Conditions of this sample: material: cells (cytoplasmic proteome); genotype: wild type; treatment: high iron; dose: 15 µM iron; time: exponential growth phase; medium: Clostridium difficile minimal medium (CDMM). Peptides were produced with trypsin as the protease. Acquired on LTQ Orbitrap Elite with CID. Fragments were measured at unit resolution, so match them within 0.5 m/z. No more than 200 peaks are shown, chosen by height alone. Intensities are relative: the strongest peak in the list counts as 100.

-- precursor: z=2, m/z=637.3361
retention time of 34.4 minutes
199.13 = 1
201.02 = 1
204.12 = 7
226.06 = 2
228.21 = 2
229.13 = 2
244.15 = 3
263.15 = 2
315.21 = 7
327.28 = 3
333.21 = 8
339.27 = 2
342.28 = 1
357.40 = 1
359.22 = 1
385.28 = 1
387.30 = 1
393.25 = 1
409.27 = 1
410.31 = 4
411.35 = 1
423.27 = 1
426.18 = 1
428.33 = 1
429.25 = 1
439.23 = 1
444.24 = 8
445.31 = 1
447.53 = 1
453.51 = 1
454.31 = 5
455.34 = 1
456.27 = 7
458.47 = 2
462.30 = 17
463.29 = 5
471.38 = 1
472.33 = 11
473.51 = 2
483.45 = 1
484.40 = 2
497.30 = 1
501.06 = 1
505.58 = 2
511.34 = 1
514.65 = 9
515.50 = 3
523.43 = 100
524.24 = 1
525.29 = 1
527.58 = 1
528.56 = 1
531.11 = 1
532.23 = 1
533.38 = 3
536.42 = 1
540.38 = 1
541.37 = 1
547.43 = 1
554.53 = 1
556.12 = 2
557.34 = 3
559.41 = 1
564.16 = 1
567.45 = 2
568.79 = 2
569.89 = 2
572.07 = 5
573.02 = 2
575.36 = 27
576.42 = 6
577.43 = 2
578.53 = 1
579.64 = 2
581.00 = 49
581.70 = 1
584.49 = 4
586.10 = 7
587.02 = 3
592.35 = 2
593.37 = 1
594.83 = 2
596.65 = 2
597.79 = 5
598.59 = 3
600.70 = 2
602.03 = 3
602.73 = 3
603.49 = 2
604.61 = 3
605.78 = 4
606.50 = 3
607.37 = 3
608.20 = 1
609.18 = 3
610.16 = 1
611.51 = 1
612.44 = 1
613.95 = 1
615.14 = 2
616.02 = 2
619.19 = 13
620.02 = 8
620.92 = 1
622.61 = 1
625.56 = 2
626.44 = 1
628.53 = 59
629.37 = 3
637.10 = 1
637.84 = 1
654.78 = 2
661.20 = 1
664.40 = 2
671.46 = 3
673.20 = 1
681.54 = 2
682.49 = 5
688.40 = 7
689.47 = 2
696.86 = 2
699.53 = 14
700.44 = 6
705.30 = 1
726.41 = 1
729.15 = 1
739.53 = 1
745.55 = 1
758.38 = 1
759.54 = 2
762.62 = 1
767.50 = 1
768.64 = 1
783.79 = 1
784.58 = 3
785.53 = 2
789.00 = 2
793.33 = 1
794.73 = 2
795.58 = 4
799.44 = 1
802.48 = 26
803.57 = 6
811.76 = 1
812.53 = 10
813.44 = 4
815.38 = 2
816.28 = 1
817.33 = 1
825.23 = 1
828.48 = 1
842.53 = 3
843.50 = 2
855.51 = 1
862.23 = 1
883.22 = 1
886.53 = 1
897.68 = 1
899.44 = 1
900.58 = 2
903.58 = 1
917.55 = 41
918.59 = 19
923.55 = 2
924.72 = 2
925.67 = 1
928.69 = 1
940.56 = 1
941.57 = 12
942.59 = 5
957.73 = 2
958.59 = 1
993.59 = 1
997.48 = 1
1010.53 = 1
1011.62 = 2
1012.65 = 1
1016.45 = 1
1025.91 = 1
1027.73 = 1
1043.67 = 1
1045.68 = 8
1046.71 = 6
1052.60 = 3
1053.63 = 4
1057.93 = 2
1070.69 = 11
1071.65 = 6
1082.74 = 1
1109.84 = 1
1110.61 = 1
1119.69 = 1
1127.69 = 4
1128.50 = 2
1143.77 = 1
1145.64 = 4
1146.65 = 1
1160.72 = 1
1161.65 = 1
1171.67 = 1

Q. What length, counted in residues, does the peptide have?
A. It contains 11 residues.

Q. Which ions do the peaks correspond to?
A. 204.12 = y2, 333.21 = y3, 462.30 = y4, 575.36 = y5, 688.40 = y6, 802.48 = y7, 917.55 = y8, 1045.68 = y9, 523.43 = y9++, 581.00 = y10++, 229.13 = b2, 472.33 = b4, 699.53 = b6, 812.53 = b7, 941.57 = b8, 1070.69 = b9, 1127.69 = b10, 315.21 = y3-H2O, 557.34 = y5-H2O, 900.58 = y8-NH3, 339.27 = b3-H2O, 454.31 = b4-H2O, 682.49 = b6-NH3, 795.58 = b7-NH3, 923.55 = b8-H2O, 1052.60 = b9-H2O, 1053.63 = b9-NH3, 444.24 = y4-H2O or a4, 628.53 = p-H2O++, 463.29 = y4 isotope, 473.51 = b4 isotope, 576.42 = y5 isotope, 689.47 = y6 isotope, 700.44 = b6 isotope, 803.57 = y7 isotope, 813.44 = b7 isotope, 918.59 = y8 isotope, 942.59 = b8 isotope, 1046.71 = y9 isotope, 1071.65 = b9 isotope, 1128.50 = b10 isotope

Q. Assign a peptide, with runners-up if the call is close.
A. LDKDNIIEEGK [confident, 99%]

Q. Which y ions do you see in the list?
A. y2, y3, y4, y5, y6, y7, y8, y9 and y10.

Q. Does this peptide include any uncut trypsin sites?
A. 1, located after K3.